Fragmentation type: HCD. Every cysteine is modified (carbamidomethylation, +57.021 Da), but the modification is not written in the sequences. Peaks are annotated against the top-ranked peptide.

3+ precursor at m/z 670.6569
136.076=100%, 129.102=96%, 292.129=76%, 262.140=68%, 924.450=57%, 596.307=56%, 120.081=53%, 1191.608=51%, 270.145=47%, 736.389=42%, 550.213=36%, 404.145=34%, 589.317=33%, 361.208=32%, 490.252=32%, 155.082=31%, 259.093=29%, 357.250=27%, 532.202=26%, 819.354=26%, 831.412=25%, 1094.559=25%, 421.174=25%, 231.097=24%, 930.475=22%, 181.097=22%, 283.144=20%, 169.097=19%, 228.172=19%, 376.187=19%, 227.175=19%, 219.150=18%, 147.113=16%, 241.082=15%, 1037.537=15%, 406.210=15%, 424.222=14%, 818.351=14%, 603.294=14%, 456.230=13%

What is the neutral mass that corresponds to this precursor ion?
M = (m/z − 1.00728) × 3 = 2008.949 Da.

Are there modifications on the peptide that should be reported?
Negative.

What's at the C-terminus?
D = aspartate.

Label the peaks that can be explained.
136.076: imm Y, 292.129: YQ internal, 262.140: y2, 924.450: y8, 596.307: y11^2, 120.081: imm F, 1191.608: y11, 270.145: PAT internal, 736.389: y6, 550.213: b4, 404.145: b3-18, 589.317: y5, 361.208: y3, 490.252: y4, 155.082: PG internal, 259.093: b2, 532.202: b4-18, 819.354: b7, 1094.559: y10, 421.174: EYQ internal, 231.097: a2, 169.097: PA internal, 228.172: VK internal, 376.187: FVE internal, 241.082: b2-18, 1037.537: y9, 424.222: PATPG internal, 603.294: PGLGMF internal, 456.230: PGLGM internal

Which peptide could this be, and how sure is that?
EEYQPATPGLGMFVEVKD [secure]

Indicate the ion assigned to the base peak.
You are looking at imm Y at m/z 136.076, which corresponds to the immonium ion of tyrosine.